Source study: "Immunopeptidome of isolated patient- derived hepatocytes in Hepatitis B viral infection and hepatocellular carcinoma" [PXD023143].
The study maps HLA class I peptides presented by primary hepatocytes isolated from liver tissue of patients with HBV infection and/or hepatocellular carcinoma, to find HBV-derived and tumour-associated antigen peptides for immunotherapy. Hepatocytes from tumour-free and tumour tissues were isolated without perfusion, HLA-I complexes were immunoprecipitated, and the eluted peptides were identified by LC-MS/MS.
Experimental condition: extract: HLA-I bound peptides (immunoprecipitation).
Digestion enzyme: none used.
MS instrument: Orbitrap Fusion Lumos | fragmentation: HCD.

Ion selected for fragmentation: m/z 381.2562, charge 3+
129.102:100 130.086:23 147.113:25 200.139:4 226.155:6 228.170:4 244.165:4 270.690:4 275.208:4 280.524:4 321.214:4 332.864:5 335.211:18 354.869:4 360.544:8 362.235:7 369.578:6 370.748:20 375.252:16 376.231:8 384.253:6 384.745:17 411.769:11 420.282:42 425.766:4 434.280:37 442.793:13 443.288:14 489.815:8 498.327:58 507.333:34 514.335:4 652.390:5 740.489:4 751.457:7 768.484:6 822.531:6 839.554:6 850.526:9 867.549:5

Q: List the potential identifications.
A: RRVKEVVKK, 0.99

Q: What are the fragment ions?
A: y1-H2O at 129.102, y1-NH3 at 130.086, y1 at 147.113, int VK at 228.170, y6+++ at 244.165, b4++ at 270.690, y2 at 275.208, b5++ at 335.211, prec-H2O+++ at 375.252, b6-NH3++ at 376.231, b6++ at 384.745, b7-NH3++ at 425.766, b7++ at 434.280, b8-NH3++ at 489.815, b8++ at 498.327, b5-NH3 at 652.390, a6 at 740.489, b6-NH3 at 751.457, b6 at 768.484, a7 at 839.554, b7-NH3 at 850.526, b7 at 867.549